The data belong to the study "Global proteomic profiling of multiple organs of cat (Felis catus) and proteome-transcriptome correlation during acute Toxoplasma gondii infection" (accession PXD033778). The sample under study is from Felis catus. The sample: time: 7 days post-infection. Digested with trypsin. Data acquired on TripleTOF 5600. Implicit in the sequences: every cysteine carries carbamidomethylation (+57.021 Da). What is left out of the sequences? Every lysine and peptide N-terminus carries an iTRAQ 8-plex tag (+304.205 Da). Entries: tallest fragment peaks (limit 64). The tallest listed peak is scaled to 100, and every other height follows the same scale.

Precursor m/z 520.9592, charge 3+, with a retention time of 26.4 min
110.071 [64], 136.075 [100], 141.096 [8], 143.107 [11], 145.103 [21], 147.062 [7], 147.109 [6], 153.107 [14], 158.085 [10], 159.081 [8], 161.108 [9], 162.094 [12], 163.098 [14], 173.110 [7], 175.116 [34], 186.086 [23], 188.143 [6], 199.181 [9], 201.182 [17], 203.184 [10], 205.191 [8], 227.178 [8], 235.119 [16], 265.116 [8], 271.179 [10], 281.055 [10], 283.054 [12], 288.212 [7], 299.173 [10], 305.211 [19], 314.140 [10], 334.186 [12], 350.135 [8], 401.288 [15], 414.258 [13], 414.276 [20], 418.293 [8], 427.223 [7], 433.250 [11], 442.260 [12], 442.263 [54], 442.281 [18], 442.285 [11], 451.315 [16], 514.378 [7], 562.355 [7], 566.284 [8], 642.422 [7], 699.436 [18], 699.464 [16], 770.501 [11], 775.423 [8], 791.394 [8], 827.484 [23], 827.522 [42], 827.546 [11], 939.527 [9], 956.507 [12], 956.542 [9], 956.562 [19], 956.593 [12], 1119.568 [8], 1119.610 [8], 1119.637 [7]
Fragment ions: y1 (175.12) | y3 (401.29) | y4 (514.38) | y5 (642.42) | y6 (699.46) | y7 (770.50) | y8 (827.52) | y8++ (414.26) | y9 (956.56) | y10 (1119.61) | b4 (791.39) | y2-NH3 (271.18) | y9-NH3 (939.53) | a1 (414.28) | internal-GAG (186.09) | internal-GQI (299.17) | internal-YEG (350.14) | imm H (110.07) | imm Y (136.08) | cleaved tag (305.21)
Proposed sequence: HYEGAGQILIR
How sure: 99%
Modified residues: only the fixed ones; Calculated monoisotopic mass: 1559.8727 Da; Intensity explained: 46%; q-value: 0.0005; Protein match: Fucose kinase (FCSK, A0ABI7WAI7); Position in protein: 692-702; Precursor neutral mass: 1559.856 Da; Order taken from the database: none